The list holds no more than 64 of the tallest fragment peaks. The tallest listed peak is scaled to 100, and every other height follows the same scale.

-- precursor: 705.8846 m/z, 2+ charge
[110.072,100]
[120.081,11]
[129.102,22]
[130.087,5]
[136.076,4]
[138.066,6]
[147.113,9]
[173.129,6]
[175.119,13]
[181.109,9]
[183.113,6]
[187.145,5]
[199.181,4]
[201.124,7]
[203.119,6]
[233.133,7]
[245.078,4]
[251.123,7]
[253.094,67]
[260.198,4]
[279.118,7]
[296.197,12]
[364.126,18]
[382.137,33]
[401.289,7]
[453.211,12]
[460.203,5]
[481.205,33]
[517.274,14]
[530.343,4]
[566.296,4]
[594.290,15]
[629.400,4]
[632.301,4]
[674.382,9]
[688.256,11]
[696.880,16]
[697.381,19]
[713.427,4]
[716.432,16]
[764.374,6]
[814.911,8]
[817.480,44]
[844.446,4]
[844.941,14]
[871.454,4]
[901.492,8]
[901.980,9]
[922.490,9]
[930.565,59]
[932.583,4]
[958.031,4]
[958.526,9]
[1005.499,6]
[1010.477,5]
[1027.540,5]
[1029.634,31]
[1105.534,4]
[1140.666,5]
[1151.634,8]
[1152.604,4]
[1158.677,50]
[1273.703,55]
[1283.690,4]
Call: HDEVLTSVELIR
Est. probability: 0.99
Modifications: none
Molecular formula: C61H103N17O21
Error: +2.3 ppm
Cleavages seen: 9 of 11
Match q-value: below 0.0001
Source protein: Energy conserving hydrogenase A large subunit (ehaO, Q6LX90)
Protein positions: 255-266
Neutral mass: 1409.755 Da
Labelled peaks: imm(H) (110.072); b2 (253.094); y8 (930.565); y11 (1273.703); y10 (1158.677); y7 (817.480); b4 (481.205); b3 (382.137); y9 (1029.634); prec-H2O^2 13C (697.381); b3-H2O (364.126); prec-H2O^2 (696.880); y6 (716.432); b5 (594.290); y1 (175.119); a4 (453.211); y3 (401.289); y10-H2O (1140.666); b9 (1010.477); y5 (629.400); a5 (566.296); internal-DE (245.078)

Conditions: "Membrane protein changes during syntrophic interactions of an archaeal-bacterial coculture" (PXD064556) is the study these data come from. Species in the dataset: Nitratidesulfovibrio vulgaris str. Hildenborough and Methanococcus maripaludis S2. The sample: treatment: monoculture; material: whole cells; medium: CCMA medium, anaerobic, 37 °C; time: stationary phase. The protein sample was treated with trypsin for digestion. For these measurements the instrument was Orbitrap Exploris 480 and fragmentation was done by HCD.